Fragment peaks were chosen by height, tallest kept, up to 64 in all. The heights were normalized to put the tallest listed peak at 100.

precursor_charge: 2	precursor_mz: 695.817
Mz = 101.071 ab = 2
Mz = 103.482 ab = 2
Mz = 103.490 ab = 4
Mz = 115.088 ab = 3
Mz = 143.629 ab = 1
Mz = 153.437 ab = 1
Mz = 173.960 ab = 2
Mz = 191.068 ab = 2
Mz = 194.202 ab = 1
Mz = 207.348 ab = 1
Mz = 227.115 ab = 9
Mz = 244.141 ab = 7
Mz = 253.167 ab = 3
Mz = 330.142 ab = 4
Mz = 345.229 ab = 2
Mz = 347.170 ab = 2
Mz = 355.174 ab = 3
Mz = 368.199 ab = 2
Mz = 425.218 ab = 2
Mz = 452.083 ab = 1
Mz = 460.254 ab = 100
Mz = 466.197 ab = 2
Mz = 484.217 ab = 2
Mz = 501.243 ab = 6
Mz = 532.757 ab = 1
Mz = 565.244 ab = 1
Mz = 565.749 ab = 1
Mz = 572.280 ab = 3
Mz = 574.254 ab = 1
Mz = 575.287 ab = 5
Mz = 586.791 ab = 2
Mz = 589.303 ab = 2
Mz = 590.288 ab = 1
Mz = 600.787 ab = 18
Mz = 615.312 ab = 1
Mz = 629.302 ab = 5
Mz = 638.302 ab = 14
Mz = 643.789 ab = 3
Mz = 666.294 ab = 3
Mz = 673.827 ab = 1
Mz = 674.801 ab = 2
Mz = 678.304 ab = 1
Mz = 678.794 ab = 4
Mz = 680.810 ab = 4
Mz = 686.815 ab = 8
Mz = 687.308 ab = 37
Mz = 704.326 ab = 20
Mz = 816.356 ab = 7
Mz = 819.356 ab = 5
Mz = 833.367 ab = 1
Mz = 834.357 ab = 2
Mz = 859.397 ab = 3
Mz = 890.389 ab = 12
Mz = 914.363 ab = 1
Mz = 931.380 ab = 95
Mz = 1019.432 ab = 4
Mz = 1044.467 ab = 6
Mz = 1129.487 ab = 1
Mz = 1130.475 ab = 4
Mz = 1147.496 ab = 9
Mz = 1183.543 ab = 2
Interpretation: SRQEADEDLRGD (0.99)
PTMs: none | Elemental formula: C53H87N19O25 | Cleavages seen: 10 of 11 | Protein: RNA polymerase-binding transcription factor DksA (dksA, A0A4P6HS17) | Measured neutral mass: 1389.619 Da | Order taken from the database: S1-R2
Ion assignments:
Mz = 101.071 ab = 2 label = imm. Q
Mz = 103.482 ab = 2 label = n/a
Mz = 103.490 ab = 4 label = n/a
Mz = 115.088 ab = 3 label = n/a
Mz = 143.629 ab = 1 label = n/a
Mz = 153.437 ab = 1 label = n/a
Mz = 173.960 ab = 2 label = n/a
Mz = 191.068 ab = 2 label = y2
Mz = 194.202 ab = 1 label = n/a
Mz = 207.348 ab = 1 label = n/a
Mz = 227.115 ab = 9 label = b2-NH3
Mz = 244.141 ab = 7 label = b2
Mz = 253.167 ab = 3 label = n/a
Mz = 330.142 ab = 4 label = y3-NH3
Mz = 345.229 ab = 2 label = n/a
Mz = 347.170 ab = 2 label = y3
Mz = 355.174 ab = 3 label = b3-NH3
Mz = 368.199 ab = 2 label = n/a
Mz = 425.218 ab = 2 label = n/a
Mz = 452.083 ab = 1 label = n/a
Mz = 460.254 ab = 100 label = y4
Mz = 466.197 ab = 2 label = b8^2+
Mz = 484.217 ab = 2 label = b4-NH3
Mz = 501.243 ab = 6 label = b4
Mz = 532.757 ab = 1 label = n/a
Mz = 565.244 ab = 1 label = y10-H2O^2+
Mz = 565.749 ab = 1 label = y10-H2O^2+ isotope
Mz = 572.280 ab = 3 label = b5
Mz = 574.254 ab = 1 label = y10^2+
Mz = 575.287 ab = 5 label = y5
Mz = 586.791 ab = 2 label = n/a
Mz = 589.303 ab = 2 label = n/a
Mz = 590.288 ab = 1 label = n/a
Mz = 600.787 ab = 18 label = b10^2+
Mz = 615.312 ab = 1 label = n/a
Mz = 629.302 ab = 5 label = b11^2+
Mz = 638.302 ab = 14 label = n/a
Mz = 643.789 ab = 3 label = y11-NH3^2+
Mz = 666.294 ab = 3 label = n/a
Mz = 673.827 ab = 1 label = n/a
Mz = 674.801 ab = 2 label = n/a
Mz = 678.304 ab = 1 label = n/a
Mz = 678.794 ab = 4 label = n/a
Mz = 680.810 ab = 4 label = n/a
Mz = 686.815 ab = 8 label = p-H2O^2+
Mz = 687.308 ab = 37 label = b6
Mz = 704.326 ab = 20 label = y6
Mz = 816.356 ab = 7 label = b7
Mz = 819.356 ab = 5 label = y7
Mz = 833.367 ab = 1 label = n/a
Mz = 834.357 ab = 2 label = n/a
Mz = 859.397 ab = 3 label = n/a
Mz = 890.389 ab = 12 label = y8
Mz = 914.363 ab = 1 label = b8-NH3
Mz = 931.380 ab = 95 label = b8
Mz = 1019.432 ab = 4 label = y9
Mz = 1044.467 ab = 6 label = b9
Mz = 1129.487 ab = 1 label = y10-H2O
Mz = 1130.475 ab = 4 label = y10-NH3
Mz = 1147.496 ab = 9 label = y10
Mz = 1183.543 ab = 2 label = b10-NH3

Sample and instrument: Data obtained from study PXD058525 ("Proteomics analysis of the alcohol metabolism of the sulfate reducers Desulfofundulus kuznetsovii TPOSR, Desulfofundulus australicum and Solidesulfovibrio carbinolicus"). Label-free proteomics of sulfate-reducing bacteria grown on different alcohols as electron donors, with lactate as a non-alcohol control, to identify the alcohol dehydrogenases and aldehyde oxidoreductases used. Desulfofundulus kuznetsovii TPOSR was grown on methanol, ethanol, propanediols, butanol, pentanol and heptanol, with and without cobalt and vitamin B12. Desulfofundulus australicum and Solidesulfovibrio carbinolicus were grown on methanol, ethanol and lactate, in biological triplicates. Sample conditions: material: cells; genotype: wild type; treatment: electron donor: ethanol; dose: 20 mM; medium: sulfate basal medium with cobalt and vitamin B12; time: mid-exponential phase. Cleavage enzyme: trypsin. How were the spectra acquired? On Orbitrap Exploris 480, using HCD.